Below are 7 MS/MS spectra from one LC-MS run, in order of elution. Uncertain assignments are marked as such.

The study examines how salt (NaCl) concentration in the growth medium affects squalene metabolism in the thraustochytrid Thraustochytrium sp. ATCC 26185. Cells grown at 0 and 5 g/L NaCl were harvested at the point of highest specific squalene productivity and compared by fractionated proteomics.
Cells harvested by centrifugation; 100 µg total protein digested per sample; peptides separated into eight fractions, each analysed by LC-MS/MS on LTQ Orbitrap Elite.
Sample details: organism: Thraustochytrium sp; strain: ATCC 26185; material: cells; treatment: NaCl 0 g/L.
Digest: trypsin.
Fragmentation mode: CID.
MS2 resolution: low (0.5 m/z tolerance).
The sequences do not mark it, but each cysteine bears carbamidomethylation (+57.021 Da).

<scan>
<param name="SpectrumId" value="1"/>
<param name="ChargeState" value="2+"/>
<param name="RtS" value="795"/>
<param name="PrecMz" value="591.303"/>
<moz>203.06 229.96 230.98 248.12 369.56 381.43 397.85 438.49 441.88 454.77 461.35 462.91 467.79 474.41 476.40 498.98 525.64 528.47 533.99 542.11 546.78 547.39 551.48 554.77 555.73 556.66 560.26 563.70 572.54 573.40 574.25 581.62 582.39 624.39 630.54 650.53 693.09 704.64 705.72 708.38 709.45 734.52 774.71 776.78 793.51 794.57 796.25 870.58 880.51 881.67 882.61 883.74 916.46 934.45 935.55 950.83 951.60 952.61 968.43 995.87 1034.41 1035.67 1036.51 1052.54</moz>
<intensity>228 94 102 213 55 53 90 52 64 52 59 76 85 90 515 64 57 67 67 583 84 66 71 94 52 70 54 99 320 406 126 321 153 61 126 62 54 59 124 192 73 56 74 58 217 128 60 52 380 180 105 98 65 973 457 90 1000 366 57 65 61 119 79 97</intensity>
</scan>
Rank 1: VMASYRPETK (0.98)
Modifications: none
Molecular formula: C51H84N14O16S
Annotation: 951.60 = y8+, 934.45 = b8+, 542.11 = y9++, 476.40 = y8++, 935.55 = b8+ isotope, 880.51 = y7+, 952.61 = y8+ isotope, 203.06 = a2+, 793.51 = y6+, 248.12 = y2+, 708.38 = b6+, 881.67 = y7+ isotope, 794.57 = y6+ isotope, 630.54 = y5+, 1035.67 = b9+, 230.98 = b2+, 474.41 = y4+, 1036.51 = b9+ isotope, 709.45 = b6+ isotope, 916.46 = b8-H2O+

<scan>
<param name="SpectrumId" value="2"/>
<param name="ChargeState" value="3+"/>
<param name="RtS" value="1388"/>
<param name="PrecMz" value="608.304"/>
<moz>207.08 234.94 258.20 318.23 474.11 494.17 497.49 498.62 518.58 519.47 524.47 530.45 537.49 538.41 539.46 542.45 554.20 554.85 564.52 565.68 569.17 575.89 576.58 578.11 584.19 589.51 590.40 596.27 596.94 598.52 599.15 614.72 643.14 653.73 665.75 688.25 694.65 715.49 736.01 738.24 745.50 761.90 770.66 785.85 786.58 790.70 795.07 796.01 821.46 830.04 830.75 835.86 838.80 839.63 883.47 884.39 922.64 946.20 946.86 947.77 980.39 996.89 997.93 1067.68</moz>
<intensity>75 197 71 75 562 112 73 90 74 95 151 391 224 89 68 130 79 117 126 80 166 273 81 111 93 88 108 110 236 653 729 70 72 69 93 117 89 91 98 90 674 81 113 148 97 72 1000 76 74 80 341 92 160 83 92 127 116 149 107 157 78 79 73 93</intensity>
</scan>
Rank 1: YAVNTHVHADHIFGNK (0.95)
Modifications: none
Molecular formula: C82H119N25O23
Annotation: 795.07 = y14++, 745.50 = y13++, 530.45 = y14+++, 830.75 = y7+ or y15++, 922.64 = b8+, 715.49 = y6+, 318.23 = y3+, 614.72 = b11-H2O++

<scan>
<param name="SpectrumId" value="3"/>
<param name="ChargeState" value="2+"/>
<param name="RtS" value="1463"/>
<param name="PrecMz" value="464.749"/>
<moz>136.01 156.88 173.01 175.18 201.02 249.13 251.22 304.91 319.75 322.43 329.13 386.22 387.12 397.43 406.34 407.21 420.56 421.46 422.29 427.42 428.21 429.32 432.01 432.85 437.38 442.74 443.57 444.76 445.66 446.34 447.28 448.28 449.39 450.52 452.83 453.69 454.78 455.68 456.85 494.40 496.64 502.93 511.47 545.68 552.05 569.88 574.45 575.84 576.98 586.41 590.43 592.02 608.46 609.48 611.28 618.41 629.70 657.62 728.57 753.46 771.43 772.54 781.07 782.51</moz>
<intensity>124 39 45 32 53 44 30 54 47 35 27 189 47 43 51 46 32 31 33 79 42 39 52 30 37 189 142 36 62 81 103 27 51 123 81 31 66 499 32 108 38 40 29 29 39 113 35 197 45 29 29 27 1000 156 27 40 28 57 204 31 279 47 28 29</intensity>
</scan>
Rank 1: RYGVMFR (0.65)
Annotation: 455.68 = precursor-H2O++, 136.01 = imm(Y), 175.18 = y1+

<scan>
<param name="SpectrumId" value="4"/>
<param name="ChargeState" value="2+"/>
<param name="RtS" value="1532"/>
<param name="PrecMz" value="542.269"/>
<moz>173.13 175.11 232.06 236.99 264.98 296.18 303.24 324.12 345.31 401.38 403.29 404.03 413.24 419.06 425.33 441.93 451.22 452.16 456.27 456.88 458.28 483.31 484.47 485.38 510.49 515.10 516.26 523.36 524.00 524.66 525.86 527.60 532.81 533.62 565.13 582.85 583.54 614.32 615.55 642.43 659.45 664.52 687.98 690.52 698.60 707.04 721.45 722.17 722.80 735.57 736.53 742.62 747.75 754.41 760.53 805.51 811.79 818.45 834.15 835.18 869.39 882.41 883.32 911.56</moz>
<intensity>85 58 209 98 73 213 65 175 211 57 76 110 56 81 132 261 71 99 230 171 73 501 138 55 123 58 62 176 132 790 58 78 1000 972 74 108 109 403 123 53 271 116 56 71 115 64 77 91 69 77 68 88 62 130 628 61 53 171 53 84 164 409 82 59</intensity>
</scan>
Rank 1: CYTSNLIGR (0.90)
Modifications: only the fixed ones
Molecular formula: C45H74N14O15S
Annotation: 532.81 = precursor-H2O++, 760.53 = y7+, 659.45 = y6+, 296.18 = a2+, 345.31 = y3+, 232.06 = y2+, 324.12 = b2+, 425.33 = b3+, 721.45 = b6-H2O+, 458.28 = y4+, 175.11 = y1+, 642.43 = y6-NH3+

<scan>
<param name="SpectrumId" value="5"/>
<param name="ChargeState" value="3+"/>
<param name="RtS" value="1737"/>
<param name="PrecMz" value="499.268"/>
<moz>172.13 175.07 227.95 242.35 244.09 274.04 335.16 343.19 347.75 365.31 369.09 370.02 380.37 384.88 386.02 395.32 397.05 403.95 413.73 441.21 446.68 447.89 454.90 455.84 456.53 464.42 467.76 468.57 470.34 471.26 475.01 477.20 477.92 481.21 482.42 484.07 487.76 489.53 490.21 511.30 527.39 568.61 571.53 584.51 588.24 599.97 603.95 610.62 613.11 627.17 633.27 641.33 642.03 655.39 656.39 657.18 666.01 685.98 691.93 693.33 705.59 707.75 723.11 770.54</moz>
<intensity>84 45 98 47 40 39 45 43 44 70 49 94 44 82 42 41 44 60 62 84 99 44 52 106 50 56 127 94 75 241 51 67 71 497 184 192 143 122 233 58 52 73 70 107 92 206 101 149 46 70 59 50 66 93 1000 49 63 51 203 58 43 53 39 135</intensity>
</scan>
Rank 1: no confident match

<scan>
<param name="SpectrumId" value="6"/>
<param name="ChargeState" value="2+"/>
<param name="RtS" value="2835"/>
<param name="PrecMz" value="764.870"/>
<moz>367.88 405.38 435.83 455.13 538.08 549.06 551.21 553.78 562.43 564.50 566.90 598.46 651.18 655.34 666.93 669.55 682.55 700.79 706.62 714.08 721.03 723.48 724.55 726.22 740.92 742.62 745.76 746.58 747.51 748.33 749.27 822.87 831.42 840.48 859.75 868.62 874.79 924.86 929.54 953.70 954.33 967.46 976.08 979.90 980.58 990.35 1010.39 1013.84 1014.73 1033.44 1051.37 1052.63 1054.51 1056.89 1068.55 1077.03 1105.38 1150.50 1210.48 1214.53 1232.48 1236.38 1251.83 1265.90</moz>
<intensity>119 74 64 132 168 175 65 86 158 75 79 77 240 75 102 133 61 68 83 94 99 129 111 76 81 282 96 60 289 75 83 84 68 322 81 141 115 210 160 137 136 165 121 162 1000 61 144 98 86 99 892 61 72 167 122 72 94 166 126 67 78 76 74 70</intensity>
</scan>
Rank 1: unidentified

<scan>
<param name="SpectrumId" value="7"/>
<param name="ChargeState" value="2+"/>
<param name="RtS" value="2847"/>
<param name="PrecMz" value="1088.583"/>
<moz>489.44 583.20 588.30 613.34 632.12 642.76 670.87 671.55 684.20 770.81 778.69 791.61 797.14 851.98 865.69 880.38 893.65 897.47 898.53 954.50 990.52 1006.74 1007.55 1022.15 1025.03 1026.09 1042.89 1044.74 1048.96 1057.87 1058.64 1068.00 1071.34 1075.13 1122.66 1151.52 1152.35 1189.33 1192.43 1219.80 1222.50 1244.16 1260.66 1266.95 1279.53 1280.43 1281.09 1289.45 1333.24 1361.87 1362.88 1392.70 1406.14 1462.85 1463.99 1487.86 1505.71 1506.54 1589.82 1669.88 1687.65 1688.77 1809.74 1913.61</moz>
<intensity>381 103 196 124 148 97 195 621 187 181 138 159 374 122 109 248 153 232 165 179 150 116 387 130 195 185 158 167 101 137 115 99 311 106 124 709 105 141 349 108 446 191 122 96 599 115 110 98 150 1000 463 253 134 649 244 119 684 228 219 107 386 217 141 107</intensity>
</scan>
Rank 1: VDAEISVTPGPQLVVPVDNAR (0.40)
Annotation: 1361.87 = y13+, 1505.71 = b15+, 1462.85 = y14+, 671.55 = y6+, 1362.88 = y13+ isotope, 1463.99 = y14+ isotope, 1506.54 = b15+ isotope, 1487.86 = b15-H2O+